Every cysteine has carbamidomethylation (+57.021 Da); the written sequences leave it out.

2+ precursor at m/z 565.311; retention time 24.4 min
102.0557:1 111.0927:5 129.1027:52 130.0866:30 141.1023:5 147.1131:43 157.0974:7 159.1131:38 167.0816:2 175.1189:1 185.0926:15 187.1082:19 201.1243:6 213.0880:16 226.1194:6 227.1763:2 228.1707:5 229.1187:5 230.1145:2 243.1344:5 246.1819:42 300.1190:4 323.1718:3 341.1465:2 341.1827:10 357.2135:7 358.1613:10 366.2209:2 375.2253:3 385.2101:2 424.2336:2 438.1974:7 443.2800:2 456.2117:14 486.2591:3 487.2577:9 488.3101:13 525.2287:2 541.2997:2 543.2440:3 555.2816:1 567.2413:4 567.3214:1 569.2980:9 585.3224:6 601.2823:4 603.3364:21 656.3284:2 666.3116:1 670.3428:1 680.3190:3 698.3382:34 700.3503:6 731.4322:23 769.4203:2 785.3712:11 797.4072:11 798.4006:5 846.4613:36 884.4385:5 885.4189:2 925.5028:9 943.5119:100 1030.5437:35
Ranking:
1) VSPDKDLEVK [0.99]
Mods: none
Cleavages seen: 9 of 9
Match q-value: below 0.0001
Order not shown by the fragments: none
Fragment assignments: 147.1131 (y1); 246.1819 (y2); 375.2253 (y3); 488.3101 (y4); 603.3364 (y5); 731.4322 (y6); 366.2209 (y6²⁺); 846.4613 (y7); 943.5119 (y8); 1030.5437 (y9); 187.1082 (b2); 884.4385 (b8); 129.1027 (y1-H2O); 130.0866 (y1-NH3); 228.1707 (y2-H2O); 357.2135 (y3-H2O); 585.3224 (y5-H2O); 925.5028 (y8-H2O); 159.1131 (a2); 157.0974 (internal SP-CO); 167.0816 (internal SP-H2O); 185.0926 (internal SP); 201.1243 (internal DL-CO); 213.0880 (internal PD); 229.1187 (internal DL); 243.1344 (internal LE); 300.1190 (internal SPD); 341.1827 (internal PDK); 358.1613 (internal DLE); 456.2117 (internal PDKD); 486.2591 (internal KDLE); 569.2980 (internal PDKDL); 698.3382 (internal PDKDLE); 102.0557 (Imm-E)

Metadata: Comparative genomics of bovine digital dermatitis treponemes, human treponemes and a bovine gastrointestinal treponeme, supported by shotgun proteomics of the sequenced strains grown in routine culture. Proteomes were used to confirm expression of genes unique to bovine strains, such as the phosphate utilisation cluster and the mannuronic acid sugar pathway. enzyme=trypsin. Measured on Q Exactive.